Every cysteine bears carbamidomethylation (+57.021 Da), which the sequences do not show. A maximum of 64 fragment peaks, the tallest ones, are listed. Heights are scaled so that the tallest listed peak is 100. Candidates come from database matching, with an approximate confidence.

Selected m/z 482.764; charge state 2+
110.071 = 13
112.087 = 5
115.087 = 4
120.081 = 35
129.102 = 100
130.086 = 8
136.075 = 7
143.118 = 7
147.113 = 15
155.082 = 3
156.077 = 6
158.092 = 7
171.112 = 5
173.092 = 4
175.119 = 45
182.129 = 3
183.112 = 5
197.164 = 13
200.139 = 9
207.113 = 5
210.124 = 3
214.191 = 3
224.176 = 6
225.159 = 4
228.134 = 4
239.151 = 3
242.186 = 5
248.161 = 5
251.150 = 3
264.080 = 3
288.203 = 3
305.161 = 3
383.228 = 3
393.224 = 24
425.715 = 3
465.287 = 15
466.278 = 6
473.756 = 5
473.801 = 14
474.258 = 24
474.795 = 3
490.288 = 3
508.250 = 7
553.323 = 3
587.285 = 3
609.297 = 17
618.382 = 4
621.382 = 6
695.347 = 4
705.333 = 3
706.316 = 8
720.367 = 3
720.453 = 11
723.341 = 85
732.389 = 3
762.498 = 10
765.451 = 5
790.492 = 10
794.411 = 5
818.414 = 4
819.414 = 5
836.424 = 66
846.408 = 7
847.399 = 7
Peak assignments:
112.09  Imm-R-NH3
120.08  Imm-F
158.09  y1-NH3
175.12  y1
200.14  int. LN-CO
214.19  a2
224.18  b2-H2O
225.16  b2-NH3
228.13  int. LN
242.19  b2
305.16  y2-NH3
393.22  y3
473.76  precursor-H2O^2+
508.25  y4
609.30  y5
705.33  y6-H2O
706.32  y6-NH3
723.34  y6
818.41  y7-H2O
836.42  y7
Proposed peptide: KLNTDAFR (confident, 99%)
Modifications: none
Molecular formula: C42H69N13O13
Monoisotopic mass: 963.5138 Da
Cleavages seen: 6 of 7
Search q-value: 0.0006
Neutral mass: 963.513 Da

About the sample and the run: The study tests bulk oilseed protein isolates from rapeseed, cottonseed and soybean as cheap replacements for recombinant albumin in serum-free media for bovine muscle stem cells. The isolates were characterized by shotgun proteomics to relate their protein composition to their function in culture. Proteolysis: trypsin. Acquisition: HCD on Orbitrap Exploris 480.